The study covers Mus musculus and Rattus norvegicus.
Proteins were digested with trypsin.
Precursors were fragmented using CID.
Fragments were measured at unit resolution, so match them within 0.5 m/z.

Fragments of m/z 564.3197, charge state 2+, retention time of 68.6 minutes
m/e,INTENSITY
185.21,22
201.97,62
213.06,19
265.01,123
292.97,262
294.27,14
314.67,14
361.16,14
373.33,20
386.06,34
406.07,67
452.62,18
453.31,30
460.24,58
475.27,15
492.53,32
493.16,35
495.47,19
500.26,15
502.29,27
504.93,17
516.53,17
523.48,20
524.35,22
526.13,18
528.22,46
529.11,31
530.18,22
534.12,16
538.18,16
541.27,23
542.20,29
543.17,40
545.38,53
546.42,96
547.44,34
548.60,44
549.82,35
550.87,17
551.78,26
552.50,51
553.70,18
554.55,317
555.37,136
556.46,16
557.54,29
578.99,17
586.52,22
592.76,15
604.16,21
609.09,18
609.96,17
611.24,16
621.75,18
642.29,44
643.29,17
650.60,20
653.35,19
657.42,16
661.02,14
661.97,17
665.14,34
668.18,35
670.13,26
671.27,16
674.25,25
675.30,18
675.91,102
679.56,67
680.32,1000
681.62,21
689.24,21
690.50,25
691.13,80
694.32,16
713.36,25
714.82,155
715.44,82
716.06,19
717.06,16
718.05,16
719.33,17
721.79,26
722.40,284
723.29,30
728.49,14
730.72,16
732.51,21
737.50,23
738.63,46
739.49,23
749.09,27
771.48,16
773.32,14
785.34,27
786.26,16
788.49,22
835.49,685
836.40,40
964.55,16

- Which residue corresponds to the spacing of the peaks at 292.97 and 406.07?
  Between the peaks lies a gap of 113.10, matching leucine or isoleucine (L/I), for which the residue mass is 113.08.

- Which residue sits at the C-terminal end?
  Lysine (K)

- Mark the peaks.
  460.24 y4, 722.40 y6 +YV, 835.49 y7 +I, 292.97 b2 +YE, 406.07 b3 +I, 668.18 b5 +YV, 265.01 a2, 723.29 y6 isotope, 836.40 y7 isotope

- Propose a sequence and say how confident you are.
  YEIYVSILK
Confidence: fairly confident, 95%
Next best: -